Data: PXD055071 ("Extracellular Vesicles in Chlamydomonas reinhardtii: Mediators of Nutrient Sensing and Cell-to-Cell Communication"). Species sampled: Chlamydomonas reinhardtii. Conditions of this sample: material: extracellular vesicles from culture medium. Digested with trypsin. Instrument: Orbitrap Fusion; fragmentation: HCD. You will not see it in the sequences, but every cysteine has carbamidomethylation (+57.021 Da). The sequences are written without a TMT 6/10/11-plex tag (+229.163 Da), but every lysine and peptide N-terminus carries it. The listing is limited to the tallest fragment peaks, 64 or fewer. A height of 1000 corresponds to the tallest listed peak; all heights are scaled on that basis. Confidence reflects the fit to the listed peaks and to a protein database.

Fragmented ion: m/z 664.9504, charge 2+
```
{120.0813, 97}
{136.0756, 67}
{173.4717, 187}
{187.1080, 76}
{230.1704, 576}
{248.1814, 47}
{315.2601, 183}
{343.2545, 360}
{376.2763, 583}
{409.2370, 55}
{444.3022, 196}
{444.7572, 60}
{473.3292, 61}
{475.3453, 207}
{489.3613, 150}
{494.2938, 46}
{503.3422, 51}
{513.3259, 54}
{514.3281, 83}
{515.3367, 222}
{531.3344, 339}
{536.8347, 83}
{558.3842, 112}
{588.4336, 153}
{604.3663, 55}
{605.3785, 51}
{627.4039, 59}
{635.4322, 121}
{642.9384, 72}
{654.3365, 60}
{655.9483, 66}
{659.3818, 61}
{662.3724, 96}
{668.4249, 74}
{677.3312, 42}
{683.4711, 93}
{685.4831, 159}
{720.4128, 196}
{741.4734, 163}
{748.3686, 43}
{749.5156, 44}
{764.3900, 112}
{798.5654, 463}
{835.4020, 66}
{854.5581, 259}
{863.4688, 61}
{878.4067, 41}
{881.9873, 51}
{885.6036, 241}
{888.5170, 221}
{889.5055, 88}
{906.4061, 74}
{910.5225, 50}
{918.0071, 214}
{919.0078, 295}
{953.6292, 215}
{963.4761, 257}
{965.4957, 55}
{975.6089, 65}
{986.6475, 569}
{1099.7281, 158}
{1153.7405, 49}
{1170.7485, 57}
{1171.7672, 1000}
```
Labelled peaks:
m/z 376.2763: y1+ +K
m/z 475.3453: y2+ +V
m/z 588.4336: y3+ +L
m/z 798.5654: y5+ +PL
m/z 885.6036: y6+ +S
m/z 986.6475: y7+ +T
m/z 343.2545: b1+ +I
m/z 444.3022: b2+ +T
m/z 531.3344: b3+ +S
m/z 741.4734: b5+ +PL
m/z 854.5581: b6+ +L
m/z 953.6292: b7+ +V
m/z 513.3259: b3-H2O+
m/z 315.2601: a1+
m/z 503.3422: a3+
m/z 655.9483: precursor-H2O++
m/z 230.1704: cleaved tag
Putative peptide: ITSPLLVK (confidence 99%)
Mods: only the fixed ones
Chemical formula: C57[13C]8H115N11[15N]2O15
Calculated mass: 1327.8845 Da
Precursor error: +1.3 ppm
Intensity explained: 46%
Cleavages seen: 6 of 7
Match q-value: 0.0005
Observed mass: 1327.886 Da
Order not shown by the fragments: P4-L5